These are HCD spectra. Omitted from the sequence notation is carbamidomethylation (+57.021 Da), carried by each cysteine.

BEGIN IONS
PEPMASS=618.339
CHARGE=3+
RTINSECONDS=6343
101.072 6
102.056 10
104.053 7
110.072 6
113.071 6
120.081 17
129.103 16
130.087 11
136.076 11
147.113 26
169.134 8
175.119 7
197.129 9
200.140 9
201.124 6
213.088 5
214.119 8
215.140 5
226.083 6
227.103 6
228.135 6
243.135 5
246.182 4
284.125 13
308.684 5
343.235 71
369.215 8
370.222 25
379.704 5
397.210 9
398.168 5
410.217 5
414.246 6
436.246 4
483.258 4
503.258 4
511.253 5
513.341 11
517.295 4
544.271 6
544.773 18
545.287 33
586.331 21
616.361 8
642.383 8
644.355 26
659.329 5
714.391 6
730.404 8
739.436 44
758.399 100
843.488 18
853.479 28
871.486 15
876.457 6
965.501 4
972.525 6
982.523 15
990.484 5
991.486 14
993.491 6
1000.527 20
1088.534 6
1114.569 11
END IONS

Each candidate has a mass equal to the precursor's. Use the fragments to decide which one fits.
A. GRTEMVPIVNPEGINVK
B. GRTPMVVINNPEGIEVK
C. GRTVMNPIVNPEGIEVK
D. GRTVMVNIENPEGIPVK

D, namely GRTVMVNIENPEGIPVK.

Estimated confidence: very strong
Fragment ions: 102.056: Imm-E, 104.053: Imm-M, 129.103: y1-H2O, 130.087: y1-NH3, 147.113: y1, 169.134: int(PV-CO), 197.129: int(PV), 200.140: int(NI-CO), 201.124: int(TV), 214.119: int(VN), 215.140: int(IE-CO), 227.103: int(PE), 228.135: int(NI), 243.135: int(IE), 246.182: y2, 284.125: int(PEG), 343.235: y3, 370.222: y7²⁺, 379.704: b7²⁺, 397.210: int(PEGI), 398.168: int(NPEG), 414.246: b4, 436.246: b8²⁺, 513.341: y5, 517.295: a5, 545.287: b5, 616.361: a6, 642.383: y6, 644.355: b6, 730.404: a7, 739.436: y7, 758.399: b7, 843.488: a8, 853.479: y8, 871.486: b8, 965.501: y9-NH3, 972.525: a9, 982.523: y9, 1000.527: b9, 1114.569: b10